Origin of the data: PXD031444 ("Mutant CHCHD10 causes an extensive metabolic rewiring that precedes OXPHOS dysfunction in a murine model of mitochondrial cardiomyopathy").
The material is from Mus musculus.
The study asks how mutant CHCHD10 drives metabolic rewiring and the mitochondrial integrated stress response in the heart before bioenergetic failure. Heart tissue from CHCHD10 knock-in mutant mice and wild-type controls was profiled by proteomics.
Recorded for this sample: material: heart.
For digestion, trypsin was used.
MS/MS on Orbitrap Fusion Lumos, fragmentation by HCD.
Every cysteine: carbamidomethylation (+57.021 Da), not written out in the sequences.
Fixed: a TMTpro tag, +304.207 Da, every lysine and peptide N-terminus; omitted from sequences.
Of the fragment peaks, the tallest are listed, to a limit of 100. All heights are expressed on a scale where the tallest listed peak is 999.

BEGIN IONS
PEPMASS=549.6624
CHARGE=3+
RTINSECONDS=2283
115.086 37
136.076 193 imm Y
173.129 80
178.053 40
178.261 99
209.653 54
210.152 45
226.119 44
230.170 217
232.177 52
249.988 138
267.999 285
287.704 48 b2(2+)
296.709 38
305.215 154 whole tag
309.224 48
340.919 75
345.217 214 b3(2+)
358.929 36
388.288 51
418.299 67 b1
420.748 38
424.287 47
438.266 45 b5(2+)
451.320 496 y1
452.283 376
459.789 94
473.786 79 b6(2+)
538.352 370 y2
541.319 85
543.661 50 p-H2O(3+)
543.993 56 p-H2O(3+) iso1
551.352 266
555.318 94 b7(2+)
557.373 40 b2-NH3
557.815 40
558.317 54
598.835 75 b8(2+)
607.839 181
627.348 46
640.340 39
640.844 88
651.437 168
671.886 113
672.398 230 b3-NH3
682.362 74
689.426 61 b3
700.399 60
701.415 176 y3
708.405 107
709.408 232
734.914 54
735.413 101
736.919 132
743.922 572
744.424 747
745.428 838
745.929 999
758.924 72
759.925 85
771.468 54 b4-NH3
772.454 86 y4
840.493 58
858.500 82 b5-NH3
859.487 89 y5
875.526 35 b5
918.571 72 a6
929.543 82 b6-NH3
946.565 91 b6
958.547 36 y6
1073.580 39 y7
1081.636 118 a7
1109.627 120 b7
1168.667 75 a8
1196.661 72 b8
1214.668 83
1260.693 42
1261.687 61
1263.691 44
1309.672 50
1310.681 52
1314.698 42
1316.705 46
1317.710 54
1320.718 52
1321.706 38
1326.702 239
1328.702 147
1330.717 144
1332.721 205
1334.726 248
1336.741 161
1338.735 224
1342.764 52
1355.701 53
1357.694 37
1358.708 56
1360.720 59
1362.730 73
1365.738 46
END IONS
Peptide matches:
1. LRDVSAYSK: high
Mods: only the fixed ones
Formula: C61[13C]14H125N15[15N]4O21
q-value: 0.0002
Protein match: Plectin (Plec, Q9QXS1)
Species: Mus musculus
Measured neutral mass: 1645.965 Da